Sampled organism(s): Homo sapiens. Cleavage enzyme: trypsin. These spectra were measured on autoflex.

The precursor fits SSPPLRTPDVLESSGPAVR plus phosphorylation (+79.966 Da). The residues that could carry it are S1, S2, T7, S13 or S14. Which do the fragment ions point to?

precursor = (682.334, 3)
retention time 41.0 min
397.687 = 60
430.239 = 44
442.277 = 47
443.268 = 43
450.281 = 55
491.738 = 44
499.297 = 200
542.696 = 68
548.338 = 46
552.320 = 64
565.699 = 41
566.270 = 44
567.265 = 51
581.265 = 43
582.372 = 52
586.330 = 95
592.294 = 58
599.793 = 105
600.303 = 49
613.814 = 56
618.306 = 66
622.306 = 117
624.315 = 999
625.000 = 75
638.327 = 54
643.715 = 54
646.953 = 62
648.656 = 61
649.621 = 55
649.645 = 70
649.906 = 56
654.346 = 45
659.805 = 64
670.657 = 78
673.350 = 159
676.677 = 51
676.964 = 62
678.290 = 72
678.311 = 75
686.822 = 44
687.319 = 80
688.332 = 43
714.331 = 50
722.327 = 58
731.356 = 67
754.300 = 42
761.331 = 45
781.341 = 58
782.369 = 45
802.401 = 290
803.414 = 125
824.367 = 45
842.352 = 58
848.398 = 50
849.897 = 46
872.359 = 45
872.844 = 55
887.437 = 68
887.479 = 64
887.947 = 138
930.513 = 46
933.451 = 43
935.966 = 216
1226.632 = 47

Position of the modification: T7. Written out: SSPPLRT[Phospho]PDVLESSGPAVR. The signal assigned to y14^2 at 782.369 and y16^2 at 887.437 is compatible with T7 and not with S2. For y14^2 at 782.369 and y16^2 at 887.437, T7 gives a match and placement on S1 gives none. T7, not S13, is consistent with b11^2 at 622.306, y7 at 673.350 and y8 at 802.401.

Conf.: 95%
Peak annotations: y4 (442.277); y5 (499.297); y6 (586.330); y7 (673.350); y8 (802.401); y12 (1226.632); y12^2 (613.814); y14^2 (782.369); y16^2 (887.437); y17^3 (624.315); b11^2 (622.306); b12^2 (686.822); b18^2 (935.966); y18-H3PO4^2 (930.513); b12-NH3^2 (678.311); p-NH3^3 (676.677); y16^2 13C (887.947)